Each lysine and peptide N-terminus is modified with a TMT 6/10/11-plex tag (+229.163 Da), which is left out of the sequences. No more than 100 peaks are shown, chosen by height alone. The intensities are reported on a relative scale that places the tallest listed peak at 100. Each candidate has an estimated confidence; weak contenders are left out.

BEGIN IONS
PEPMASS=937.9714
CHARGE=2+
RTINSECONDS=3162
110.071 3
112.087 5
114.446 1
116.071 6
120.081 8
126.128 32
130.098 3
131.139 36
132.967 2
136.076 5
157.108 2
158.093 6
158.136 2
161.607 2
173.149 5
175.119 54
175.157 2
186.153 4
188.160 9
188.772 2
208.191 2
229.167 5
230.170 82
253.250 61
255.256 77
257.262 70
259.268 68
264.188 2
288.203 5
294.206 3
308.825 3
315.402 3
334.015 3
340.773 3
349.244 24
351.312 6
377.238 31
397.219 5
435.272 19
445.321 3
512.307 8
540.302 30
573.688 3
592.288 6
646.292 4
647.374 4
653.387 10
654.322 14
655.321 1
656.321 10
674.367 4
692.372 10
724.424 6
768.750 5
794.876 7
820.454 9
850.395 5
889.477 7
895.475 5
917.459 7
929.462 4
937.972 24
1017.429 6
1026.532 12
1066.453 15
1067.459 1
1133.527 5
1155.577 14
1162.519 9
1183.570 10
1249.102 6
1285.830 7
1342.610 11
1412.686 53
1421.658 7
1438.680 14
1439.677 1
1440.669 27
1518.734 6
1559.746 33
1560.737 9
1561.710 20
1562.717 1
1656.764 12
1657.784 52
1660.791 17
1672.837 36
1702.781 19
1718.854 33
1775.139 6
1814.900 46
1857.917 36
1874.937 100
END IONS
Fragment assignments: {"110.071": "immonium H", "112.087": "immonium R-NH3", "120.081": "immonium F", "126.128": "reporter", "131.139": "reporter", "136.076": "immonium Y", "157.108": "y1-H2O+", "158.093": "y1-NH3+", "175.119": "y1+", "230.170": "whole tag", "288.203": "y2+", "349.244": "a1+", "377.238": "b1+", "435.272": "y3+", "512.307": "a2+", "540.302": "b2+", "592.288": "b8++", "653.387": "b3+", "656.321": "b9++", "674.367": "y5-H2O+", "692.372": "y5+", "724.424": "b4+", "929.462": "parent-NH3++", "937.972": "parent++", "1155.577": "a8+", "1183.570": "b8+", "1412.686": "a10+", "1440.669": "b10+", "1874.937": "parent+"}
Leading candidate: FYLAGNHEQEFLR + a sodium ion in place of a proton (+21.982 Da) (site open)
Estimated confidence: fairly high, 90%
Could also be: n/a

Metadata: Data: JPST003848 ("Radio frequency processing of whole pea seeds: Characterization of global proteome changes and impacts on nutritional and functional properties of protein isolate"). The material is from Lathyrus oleraceus subsp. oleraceus. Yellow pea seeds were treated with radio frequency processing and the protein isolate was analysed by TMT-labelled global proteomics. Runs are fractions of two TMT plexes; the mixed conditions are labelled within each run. The sample: material: seed protein isolate. The enzyme used for digestion was trypsin. Spectra were acquired on Q Exactive.